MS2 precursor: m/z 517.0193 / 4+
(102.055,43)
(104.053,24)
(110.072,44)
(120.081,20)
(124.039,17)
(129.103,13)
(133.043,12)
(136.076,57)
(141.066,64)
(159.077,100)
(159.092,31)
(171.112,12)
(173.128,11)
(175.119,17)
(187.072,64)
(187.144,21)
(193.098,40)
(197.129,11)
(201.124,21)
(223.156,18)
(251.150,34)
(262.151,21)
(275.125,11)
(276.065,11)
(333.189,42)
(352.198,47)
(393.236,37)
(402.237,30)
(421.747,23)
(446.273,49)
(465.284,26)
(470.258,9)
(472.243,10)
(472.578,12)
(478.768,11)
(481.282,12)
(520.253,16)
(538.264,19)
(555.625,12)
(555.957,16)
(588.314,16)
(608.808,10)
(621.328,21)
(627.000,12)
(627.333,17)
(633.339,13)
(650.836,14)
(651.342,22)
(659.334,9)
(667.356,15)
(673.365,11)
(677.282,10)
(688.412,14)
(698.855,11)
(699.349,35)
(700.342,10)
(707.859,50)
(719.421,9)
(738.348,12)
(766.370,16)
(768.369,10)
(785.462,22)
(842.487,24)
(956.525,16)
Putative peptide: GETIHIPTMEN[Deamidated]GPKLASRI
Estimated confidence: 90%
Modified residues: deamidation on N11
Theoretical neutral mass: 2064.0674 Da
Precursor mass error: -9.3 ppm
Intensity explained: 43%
Bond coverage: 8 of 18
Protein: Branched-chain-amino-acid aminotransferase, cytosolic (BCAT1, P54687)
Taxon: Homo sapiens
Observed mass: 2064.048 Da
Ions assigned:
immonium E	102.06
immonium M	104.05
immonium H	110.07
a2	159.08
b2	187.07
y4	446.27
y9-NH3++	470.26
y13+++	472.24
y13+++ M+1	472.58
y9++	478.77
b5-H2O	520.25
b5	538.26
y15+++	555.63
y15+++ M+1	555.96
y11++	608.81
y17+++	627.00
y17+++ M+1	627.33
b6-H2O	633.34
y12-NH3++	650.84
b6	651.34
y12++	659.33
y13-H2O++	698.86
y13-NH3++	699.35
y13++	707.86
y9	956.53

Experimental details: Species sampled: Homo sapiens. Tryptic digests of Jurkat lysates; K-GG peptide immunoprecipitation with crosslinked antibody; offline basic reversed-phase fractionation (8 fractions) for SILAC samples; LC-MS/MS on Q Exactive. The sample: strain: Jurkat; extract: K-GG peptide immunoprecipitation; method: SILAC triple labelling (light/medium/heavy), basic reversed-phase fractionation; fraction: basic reversed-phase fraction 6. Frag. method: HCD.